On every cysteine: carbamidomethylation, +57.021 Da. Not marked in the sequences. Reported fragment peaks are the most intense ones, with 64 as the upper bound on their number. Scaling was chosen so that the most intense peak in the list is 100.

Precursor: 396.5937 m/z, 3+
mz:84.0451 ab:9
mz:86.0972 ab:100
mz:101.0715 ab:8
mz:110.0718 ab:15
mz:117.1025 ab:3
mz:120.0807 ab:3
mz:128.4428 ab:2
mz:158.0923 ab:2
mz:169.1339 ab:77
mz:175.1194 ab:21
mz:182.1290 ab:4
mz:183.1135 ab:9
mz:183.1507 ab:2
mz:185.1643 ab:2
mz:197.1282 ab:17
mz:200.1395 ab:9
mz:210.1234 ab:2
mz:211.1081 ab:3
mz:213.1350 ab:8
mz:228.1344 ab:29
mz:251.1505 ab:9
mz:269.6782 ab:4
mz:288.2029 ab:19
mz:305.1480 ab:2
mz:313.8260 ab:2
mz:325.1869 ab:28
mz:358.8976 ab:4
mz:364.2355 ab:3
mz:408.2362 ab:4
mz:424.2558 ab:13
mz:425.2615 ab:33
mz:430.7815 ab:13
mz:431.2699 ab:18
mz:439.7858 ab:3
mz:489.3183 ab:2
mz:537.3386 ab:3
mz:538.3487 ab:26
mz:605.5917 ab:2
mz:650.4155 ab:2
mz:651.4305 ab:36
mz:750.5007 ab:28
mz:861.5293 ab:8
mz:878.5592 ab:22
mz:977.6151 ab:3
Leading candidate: IPVQVLLHLR
Assignment confidence: 0.99
Mods: none | Elemental formula: C56H98N16O12 | Precursor mass error: +3.6 ppm | Share of listed intensity explained: 92% | From protein: Guanine nucleotide-binding protein-like 1 (GNL1, A0ABI7ZV55) | Order not fixed by the main ion series: none
Peak assignments: 175.1194 [y1]; 288.2029 [y2]; 425.2615 [y3]; 213.1350 [y3++]; 538.3487 [y4]; 269.6782 [y4++]; 651.4305 [y5]; 750.5007 [y6]; 878.5592 [y7]; 439.7858 [y7++]; 977.6151 [y8]; 489.3183 [y8++]; 358.8976 [y9+++]; 537.3386 [b5]; 650.4155 [b6]; 158.0923 [y1-NH3]; 408.2362 [y3-NH3]; 861.5293 [y7-NH3]; 431.2699 [y7-NH3++]; 183.1507 [a2]; 169.1339 [internal PV-CO]; 197.1282 [internal PV]; 200.1395 [internal VQ-CO]; 228.1344 [internal VQ]; 251.1505 [internal LH]; 325.1869 [internal PVQ]; 364.2355 [internal LLH]; 424.2558 [internal PVQV]; 84.0451 [imm. Q-NH3]; 86.0972 [imm. L/I]; 101.0715 [imm. Q]; 110.0718 [imm. H]

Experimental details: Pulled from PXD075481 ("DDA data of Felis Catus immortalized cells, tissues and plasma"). The sample comes from Felis catus. Resource study building a PeptideAtlas of the domestic cat proteome from immortalized feline cell lines, several tissues and serum using DDA proteomics. Tissues come from a single healthy cat, acquired as technical replicate runs; the aim is identification coverage, not comparison between groups. Sample conditions: material: brain tissue; health: healthy. Cleavage enzyme: trypsin. Instrument: Q Exactive HF; fragmentation: HCD.